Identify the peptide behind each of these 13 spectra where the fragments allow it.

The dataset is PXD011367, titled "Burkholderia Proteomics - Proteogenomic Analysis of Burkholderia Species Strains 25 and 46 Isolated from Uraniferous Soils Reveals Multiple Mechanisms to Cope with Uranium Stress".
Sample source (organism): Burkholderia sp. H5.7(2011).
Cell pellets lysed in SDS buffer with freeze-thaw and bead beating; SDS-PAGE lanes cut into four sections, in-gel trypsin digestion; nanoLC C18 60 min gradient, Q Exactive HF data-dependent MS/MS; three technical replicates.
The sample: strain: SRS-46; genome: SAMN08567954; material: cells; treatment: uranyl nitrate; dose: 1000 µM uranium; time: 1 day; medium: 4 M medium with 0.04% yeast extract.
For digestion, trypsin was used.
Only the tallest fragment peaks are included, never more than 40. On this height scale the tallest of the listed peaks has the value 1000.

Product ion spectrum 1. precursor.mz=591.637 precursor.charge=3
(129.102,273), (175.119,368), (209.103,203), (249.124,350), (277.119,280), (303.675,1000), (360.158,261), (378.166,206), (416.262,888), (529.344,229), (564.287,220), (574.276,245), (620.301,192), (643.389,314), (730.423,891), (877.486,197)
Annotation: [(175.119, "y1+ +R"), (416.262, "y3+ +LQ"), (529.344, "y4+ +I"), (643.389, "y5+ +N"), (730.423, "y6+ +S"), (877.486, "y7+ +F"), (277.119, "b2+ +FE"), (378.166, "b3+ +T"), (360.158, "b3-H2O+"), (249.124, "a2+")]
Match: FETFIEEFSNILQR - near certain, 99%
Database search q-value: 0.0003
Order not fixed by the main ion series: F1-E2, F4-E7, L12-Q13

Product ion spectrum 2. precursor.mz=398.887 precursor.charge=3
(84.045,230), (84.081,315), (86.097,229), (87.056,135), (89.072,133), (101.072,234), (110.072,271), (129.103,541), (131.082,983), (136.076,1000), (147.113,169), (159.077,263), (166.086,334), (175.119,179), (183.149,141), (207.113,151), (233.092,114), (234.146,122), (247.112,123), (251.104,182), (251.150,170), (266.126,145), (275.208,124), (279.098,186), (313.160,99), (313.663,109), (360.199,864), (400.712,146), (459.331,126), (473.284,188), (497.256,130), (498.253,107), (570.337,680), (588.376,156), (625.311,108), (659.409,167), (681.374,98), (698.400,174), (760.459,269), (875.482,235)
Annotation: [(175.119, "y1+ +R"), (473.284, "y5+"), (570.337, "y6+ +P"), (698.400, "y7+ +Q"), (247.112, "b2+ +VM[+15.9949]"), (360.199, "b3+ +I"), (497.256, "b4+ +H"), (625.311, "b5+ +Q"), (313.160, "b5++"), (681.374, "y7-NH3+"), (84.045, "Q-NH3 immonium"), (86.097, "L/I immonium"), (101.072, "Q immonium"), (110.072, "H immonium")]
Match: VM[+15.9949]IHQPLGGAR - near certain, 99%
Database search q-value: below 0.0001
Order not fixed by the main ion series: V1-M2, L7-A10

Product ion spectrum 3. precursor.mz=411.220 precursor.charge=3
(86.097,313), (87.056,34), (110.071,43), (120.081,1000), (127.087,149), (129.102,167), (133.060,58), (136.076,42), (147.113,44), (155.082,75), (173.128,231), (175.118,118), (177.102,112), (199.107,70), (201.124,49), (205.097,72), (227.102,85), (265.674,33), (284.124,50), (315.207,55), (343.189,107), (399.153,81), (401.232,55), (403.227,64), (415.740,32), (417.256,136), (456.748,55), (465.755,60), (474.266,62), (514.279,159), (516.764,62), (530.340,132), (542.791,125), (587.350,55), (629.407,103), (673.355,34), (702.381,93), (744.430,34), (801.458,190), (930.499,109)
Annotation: [(147.113, "y1+ +K"), (417.256, "y3+ +NR"), (530.340, "y4+ +L"), (265.674, "y4++"), (629.407, "y5+ +V"), (315.207, "y5++"), (744.430, "y6+ +D"), (801.458, "y7+ +G"), (401.232, "y7++"), (930.499, "y8+ +E"), (465.755, "y8++"), (514.279, "y9++ +P"), (343.189, "y9+++"), (542.791, "y10++ +G"), (205.097, "b2+ +FG"), (129.102, "y1-H2O+"), (456.748, "y8-H2O++"), (177.102, "a2+"), (127.087, "internal-GP-CO"), (155.082, "internal-GP"), (199.107, "internal-PE-CO"), (227.102, "internal-PE"), (284.124, "internal-GPE"), (399.153, "internal-PEGD"), (86.097, "L/I immonium"), (87.056, "N immonium"), (120.081, "F immonium")]
Match: FGPEGDVLNRK - near certain, 99%
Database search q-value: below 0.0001
Order not fixed by the main ion series: N9-R10

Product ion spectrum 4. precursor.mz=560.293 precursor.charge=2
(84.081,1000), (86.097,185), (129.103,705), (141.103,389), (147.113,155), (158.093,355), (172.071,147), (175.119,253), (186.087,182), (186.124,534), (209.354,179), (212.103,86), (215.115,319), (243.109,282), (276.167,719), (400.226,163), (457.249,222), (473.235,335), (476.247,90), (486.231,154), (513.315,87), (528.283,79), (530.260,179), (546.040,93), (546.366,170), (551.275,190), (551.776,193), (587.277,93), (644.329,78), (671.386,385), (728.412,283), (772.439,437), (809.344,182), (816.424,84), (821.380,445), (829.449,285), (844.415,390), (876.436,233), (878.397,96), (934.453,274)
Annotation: [(175.119, "y1+ +R"), (276.167, "y2+ +T"), (476.247, "y4+ +AE"), (876.436, "y8+"), (644.329, "b6+"), (844.415, "b8+ +AE"), (473.235, "b9++ +T"), (158.093, "y1-NH3+"), (816.424, "a8+"), (551.776, "precursor-NH3++"), (86.097, "L/I immonium")]
Match: SRDTAIAETR - very likely, 90%
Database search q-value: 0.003
Order not fixed by the main ion series: S1-R2, D3-I6, A7-E8

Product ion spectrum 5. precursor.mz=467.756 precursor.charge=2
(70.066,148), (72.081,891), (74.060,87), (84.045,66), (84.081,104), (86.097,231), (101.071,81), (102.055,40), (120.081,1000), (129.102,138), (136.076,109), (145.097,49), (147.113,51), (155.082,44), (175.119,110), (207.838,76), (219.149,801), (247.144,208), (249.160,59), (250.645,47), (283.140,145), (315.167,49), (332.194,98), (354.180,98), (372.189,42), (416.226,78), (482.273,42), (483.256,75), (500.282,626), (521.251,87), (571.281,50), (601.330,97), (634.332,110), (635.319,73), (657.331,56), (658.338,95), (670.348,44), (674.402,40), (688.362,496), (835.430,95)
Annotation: [(147.113, "y1+ +K"), (332.194, "y3+ +NA"), (500.282, "y5+ +PA"), (250.645, "y5++"), (601.330, "y6+ +T"), (688.362, "y7+ +S"), (835.430, "y8+ +F"), (247.144, "b2+ +VF"), (129.102, "y1-H2O+"), (315.167, "y3-NH3+"), (483.256, "y5-NH3+"), (670.348, "y7-H2O+"), (219.149, "a2+"), (283.140, "internal-PAN"), (354.180, "internal-PANA"), (70.066, "P immonium"), (72.081, "V immonium"), (74.060, "T immonium"), (84.081, "K-NH3 immonium"), (120.081, "F immonium")]
Match: VFSTPANAK - near certain, 99%
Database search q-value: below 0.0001
Order not fixed by the main ion series: P5-A6, N7-A8

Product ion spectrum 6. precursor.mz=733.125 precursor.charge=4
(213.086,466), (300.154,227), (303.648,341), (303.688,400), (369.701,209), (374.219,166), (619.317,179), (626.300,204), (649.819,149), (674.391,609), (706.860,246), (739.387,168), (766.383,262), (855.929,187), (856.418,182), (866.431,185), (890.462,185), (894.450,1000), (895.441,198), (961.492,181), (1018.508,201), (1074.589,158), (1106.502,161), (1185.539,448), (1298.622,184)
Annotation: [(374.219, "y3+ +QAR"), (626.300, "y5+ +HD"), (739.387, "y6+ +I"), (1185.539, "y10+"), (1298.622, "y11+ +I"), (649.819, "y11++"), (855.929, "y15++"), (1018.508, "y18++ +PDI"), (619.317, "b5+"), (766.383, "b6+ +F"), (894.450, "b7+ +Q"), (895.441, "b23+++"), (961.492, "y17-NH3++"), (213.086, "internal-PD"), (300.154, "internal-IGE")]
Match: AIRDYFQPDIGEILIDTTEIHDQAR - very likely, 90%
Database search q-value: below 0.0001
Order not fixed by the main ion series: A1-Y5, P8-I10, G11-L14, D16-E19, H21-D22, A24-R25

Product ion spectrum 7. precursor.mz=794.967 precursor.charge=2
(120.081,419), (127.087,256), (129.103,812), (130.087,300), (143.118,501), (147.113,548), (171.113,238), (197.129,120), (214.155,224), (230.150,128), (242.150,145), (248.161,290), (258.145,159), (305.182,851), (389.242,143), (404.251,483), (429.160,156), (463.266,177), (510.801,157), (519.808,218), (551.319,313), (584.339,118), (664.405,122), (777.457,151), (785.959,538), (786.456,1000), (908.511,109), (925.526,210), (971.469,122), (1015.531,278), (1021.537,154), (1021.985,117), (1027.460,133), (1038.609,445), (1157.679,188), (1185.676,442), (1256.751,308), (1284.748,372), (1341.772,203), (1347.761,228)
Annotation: [(147.113, "y1+ +K"), (248.161, "y2+ +T"), (305.182, "y3+ +G"), (404.251, "y4+ +V"), (551.319, "y5+ +F"), (664.405, "y6+ +L"), (242.150, "b2+ +QL"), (925.526, "b9+"), (463.266, "b9++"), (1038.609, "b10+ +L"), (519.808, "b10++"), (1185.676, "b11+ +F"), (1284.748, "b12+ +V"), (1341.772, "b13+ +G"), (129.103, "y1-H2O+"), (130.087, "y1-NH3+"), (230.150, "y2-H2O+"), (510.801, "b10-H2O++"), (584.339, "b11-H2O++"), (214.155, "a2+"), (1157.679, "a11+"), (1256.751, "a12+"), (785.959, "precursor-H2O++"), (786.456, "precursor-NH3++"), (258.145, "internal-VGT"), (120.081, "F immonium")]
Match: QLAANRGTILFVGTK - near certain, 99%
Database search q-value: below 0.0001
Order not fixed by the main ion series: Q1-L2, A3-I9

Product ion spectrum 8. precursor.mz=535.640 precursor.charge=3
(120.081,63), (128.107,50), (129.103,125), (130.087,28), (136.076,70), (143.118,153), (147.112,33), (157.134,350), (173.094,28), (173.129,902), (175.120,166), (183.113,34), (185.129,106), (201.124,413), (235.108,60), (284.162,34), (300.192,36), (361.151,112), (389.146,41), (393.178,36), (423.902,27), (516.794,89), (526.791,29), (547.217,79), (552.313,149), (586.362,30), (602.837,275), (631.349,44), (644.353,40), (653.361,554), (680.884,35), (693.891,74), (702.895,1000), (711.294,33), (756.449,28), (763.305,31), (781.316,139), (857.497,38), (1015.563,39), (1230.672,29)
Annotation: [(175.120, "y1+ +R"), (516.794, "y9++"), (552.313, "y10++ +A"), (602.837, "y11++ +T"), (653.361, "y12++ +T"), (702.895, "y13++ +V"), (201.124, "b2+ +TV"), (300.192, "b3+ +V"), (1015.563, "y9-NH3+"), (644.353, "y12-H2O++"), (693.891, "y13-H2O++"), (183.113, "b2-H2O+"), (173.129, "a2+"), (173.094, "internal-TA")]
Match: TVVTTAGTTSERLLR - very likely, 90%
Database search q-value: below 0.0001
Order not fixed by the main ion series: T1-V2, G7-L14

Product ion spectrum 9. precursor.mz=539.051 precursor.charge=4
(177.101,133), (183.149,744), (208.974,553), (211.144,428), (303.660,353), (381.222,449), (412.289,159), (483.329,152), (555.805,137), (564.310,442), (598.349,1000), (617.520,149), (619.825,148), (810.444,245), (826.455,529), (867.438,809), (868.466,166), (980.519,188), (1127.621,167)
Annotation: [(381.222, "y3+ +PHK"), (810.444, "y7+"), (1127.621, "y10+ +GFL"), (564.310, "y10++"), (412.289, "b4+"), (483.329, "b5+ +A"), (598.349, "b6+ +D"), (826.455, "b8+ +LD"), (555.805, "y10-NH3++"), (619.825, "y11-NH3++")]
Match: KAIVADLDAQGFLDSVKPHK at M+1 - toss-up, 45%; KAIVADLDAEGFLDSVKPHK - toss-up, 40%
The evidence is split between these peptides.

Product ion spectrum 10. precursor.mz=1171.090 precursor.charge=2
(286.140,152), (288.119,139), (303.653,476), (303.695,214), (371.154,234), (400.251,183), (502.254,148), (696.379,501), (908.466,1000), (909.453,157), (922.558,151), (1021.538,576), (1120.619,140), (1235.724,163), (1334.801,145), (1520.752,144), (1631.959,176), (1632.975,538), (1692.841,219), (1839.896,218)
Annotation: [(696.379, "y6+"), (908.466, "y8+ +PD"), (1021.538, "y9+ +L"), (1120.619, "y10+ +V"), (1692.841, "y16+"), (1839.896, "y17+ +F"), (288.119, "b3+ +TGE"), (502.254, "b5+ +TI"), (371.154, "b4-H2O+")]
Match: TGETIFGDGTLEVLPDGFGFLR - very likely, 90%
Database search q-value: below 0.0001
Order not fixed by the main ion series: T1-E3, T4-I5, G7-E12, P15-D16, G17-R22

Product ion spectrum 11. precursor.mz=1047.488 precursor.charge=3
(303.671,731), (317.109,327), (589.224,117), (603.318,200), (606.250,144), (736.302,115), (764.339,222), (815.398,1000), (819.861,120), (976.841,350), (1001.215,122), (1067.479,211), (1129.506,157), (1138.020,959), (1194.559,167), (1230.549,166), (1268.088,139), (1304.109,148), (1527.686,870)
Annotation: [(603.318, "y6+"), (815.398, "y8+ +PD"), (1067.479, "y10+ +HD"), (1230.549, "y11+ +Y"), (1527.686, "y14+ +PAE"), (764.339, "y14++"), (1138.020, "y21++"), (1194.559, "y22++ +I"), (1268.088, "y23++ +F"), (317.109, "b3+ +NSD"), (606.250, "b6+ +FAA"), (819.861, "y15-NH3++"), (1129.506, "y21-NH3++"), (589.224, "b6-NH3+"), (736.302, "b7-NH3+")]
Match: NSDFAAFIGAQSLYQPAEYHDPDATANAR - very likely, 90%
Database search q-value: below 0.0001
Order not fixed by the main ion series: N1-D3, F4-A6, G9-Q15, P16-E18, H20-D21, P22-D23, A24-R29

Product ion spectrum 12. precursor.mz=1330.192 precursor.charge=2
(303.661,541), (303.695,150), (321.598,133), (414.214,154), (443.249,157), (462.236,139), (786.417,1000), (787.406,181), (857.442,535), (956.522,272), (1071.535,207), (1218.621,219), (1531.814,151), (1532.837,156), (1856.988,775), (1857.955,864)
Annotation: [(462.236, "y4+"), (786.417, "y7+ +PQV"), (857.442, "y8+ +A"), (956.522, "y9+ +V"), (1071.535, "y10+ +D"), (1218.621, "y11+ +F"), (1531.814, "y14+ +TVL"), (1856.988, "y17+ +PDL"), (414.214, "b3+ +WVQ")]
Match: WVQGGFQPDLTVLFDVAPQVASER - very likely, 90%
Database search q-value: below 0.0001
Order not fixed by the main ion series: W1-Q3, G4-Q7, P8-L10, T11-L13, P18-V20, A21-R24

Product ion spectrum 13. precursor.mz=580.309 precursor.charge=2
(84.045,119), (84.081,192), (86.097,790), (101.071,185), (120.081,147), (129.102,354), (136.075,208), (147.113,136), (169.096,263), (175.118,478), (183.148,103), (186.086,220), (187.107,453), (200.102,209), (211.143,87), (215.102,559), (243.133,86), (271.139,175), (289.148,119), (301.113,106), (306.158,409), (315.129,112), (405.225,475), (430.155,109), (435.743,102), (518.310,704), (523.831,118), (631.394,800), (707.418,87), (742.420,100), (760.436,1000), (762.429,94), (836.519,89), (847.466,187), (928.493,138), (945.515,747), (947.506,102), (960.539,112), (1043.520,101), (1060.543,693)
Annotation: [(175.118, "y1+ +R"), (306.158, "y2+ +M"), (405.225, "y3+ +V"), (518.310, "y4+ +L"), (631.394, "y5+ +L"), (760.436, "y6+ +E"), (945.515, "y8+ +GQ"), (1060.543, "y9+ +D"), (215.102, "b2+ +VD"), (742.420, "y6-H2O+"), (435.743, "y7-H2O++"), (928.493, "y8-NH3+"), (1043.520, "y9-NH3+"), (187.107, "a2+"), (186.086, "internal-GQ"), (243.133, "internal-EL"), (301.113, "internal-DGQ"), (315.129, "internal-GQE"), (430.155, "internal-DGQE"), (84.045, "E-H2O immonium"), (86.097, "L/I immonium"), (101.071, "Q immonium")]
Match: VDGQELLVMR - near certain, 99%
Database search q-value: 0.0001
Protein match: Co-chaperonin GroES (groES, Q9ZFE1)
Residues: 77-86
Order not fixed by the main ion series: G3-Q4